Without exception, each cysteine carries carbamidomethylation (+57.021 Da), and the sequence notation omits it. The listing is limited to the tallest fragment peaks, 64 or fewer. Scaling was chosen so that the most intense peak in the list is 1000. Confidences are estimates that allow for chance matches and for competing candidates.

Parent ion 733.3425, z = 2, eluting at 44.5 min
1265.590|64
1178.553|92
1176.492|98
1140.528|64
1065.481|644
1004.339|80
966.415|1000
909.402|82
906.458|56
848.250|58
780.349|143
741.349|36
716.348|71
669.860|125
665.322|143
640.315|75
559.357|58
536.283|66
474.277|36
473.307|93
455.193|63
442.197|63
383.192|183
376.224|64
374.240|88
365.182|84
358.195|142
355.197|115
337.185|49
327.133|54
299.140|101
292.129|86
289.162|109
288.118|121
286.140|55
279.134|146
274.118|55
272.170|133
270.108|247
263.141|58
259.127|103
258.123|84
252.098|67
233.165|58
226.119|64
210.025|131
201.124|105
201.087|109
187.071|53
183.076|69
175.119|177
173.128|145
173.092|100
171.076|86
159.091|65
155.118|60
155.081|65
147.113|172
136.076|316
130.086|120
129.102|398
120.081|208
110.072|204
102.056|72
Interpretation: EASIVGEN[+0.9840]ETYPR
Reliability: 99%
Mods: deamidation on N8 | Formula: C62H96N16O25 | Calculated mass: 1464.6733 Da | Matched intensity: 53% | Observed mass: 1464.670 Da
Fragment ions:
* 175.119 = y(1) +R
* 272.170 = y(2) +P
* 536.283 = y(4) +TY
* 665.322 = y(5) +E
* 780.349 = y(6) +N[+0.9840]
* 909.402 = y(7) +E
* 455.193 = y(7)^2
* 966.415 = y(8) +G
* 1065.481 = y(9) +V
* 1178.553 = y(10) +I
* 1265.590 = y(11) +S
* 201.087 = b(2) +EA
* 288.118 = b(3) +S
* 183.076 = b(2)-18
* 270.108 = b(3)-18
* 383.192 = b(4)-18
* 1176.492 = b(11)-18
* 102.056 = a(1)
* 173.092 = a(2)
* 173.128 = internal SI-28
* 187.071 = internal GE
* 201.124 = internal SI
* 286.140 = internal VGE
* 136.076 = imm. Y

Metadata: The biological material was derived from Homo sapiens. Sample details: material: lung tissue; clinical group: lung adenocarcinoma tumor; method: nanoLC-MS/MS, Q Exactive Plus, data-dependent, label-free. Proteins were proteolysed with trypsin. The fragments were produced by HCD.